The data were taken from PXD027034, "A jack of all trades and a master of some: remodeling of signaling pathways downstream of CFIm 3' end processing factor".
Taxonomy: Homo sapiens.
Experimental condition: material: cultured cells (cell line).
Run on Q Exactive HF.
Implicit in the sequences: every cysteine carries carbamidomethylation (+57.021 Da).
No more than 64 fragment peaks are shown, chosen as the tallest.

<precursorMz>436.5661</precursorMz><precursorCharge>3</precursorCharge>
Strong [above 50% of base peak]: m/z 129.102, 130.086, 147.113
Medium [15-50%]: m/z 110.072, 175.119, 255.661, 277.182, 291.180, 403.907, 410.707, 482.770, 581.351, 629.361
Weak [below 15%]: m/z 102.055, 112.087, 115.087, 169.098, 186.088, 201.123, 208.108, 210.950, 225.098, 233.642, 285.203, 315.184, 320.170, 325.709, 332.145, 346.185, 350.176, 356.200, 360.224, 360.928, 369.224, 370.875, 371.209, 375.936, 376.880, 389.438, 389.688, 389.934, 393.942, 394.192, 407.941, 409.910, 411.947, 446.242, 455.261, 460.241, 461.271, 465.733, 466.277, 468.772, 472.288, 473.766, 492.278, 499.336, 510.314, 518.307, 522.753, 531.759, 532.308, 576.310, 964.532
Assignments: -
Sequences that fit: unassigned
Measured neutral mass: 1306.676 Da